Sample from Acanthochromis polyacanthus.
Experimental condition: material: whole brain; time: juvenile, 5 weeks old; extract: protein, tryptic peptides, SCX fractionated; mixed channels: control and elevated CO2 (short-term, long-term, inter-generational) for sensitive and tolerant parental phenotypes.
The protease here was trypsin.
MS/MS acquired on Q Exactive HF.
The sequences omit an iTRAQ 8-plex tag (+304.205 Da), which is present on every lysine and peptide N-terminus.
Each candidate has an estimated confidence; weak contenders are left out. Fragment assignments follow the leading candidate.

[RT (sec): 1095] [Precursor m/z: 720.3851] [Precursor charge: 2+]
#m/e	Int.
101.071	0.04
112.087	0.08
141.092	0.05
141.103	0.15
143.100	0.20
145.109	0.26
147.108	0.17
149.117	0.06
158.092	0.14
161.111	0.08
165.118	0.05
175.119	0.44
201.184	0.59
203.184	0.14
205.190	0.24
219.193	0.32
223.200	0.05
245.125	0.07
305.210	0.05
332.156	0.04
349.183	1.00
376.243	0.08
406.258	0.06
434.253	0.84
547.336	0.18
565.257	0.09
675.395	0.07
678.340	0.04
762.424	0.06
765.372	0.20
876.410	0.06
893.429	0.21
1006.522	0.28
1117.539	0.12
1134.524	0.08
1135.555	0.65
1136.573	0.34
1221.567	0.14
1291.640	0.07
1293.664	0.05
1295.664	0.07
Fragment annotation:
- 101.071: imm Q
- 112.087: imm R-NH3
- 158.092: y_1-NH3
- 175.119: y_1
- 245.125: y_2-NH3
- 305.210: whole tag
- 332.156: y_3-NH3
- 349.183: y_3
- 406.258: a_1
- 434.253: b_1
- 547.336: b_2
- 565.257: y_5
- 675.395: b_3
- 678.340: y_6
- 762.424: b_4
- 765.372: y_7
- 876.410: y_8-NH3
- 893.429: y_8
- 1006.522: y_9
Putative peptide: EIQSITDSSR
Chance of being right: 99%
Molecular formula: C52[13C]7H102N17[15N]O23
Matched intensity: 50%
Bonds covered: 7 of 9
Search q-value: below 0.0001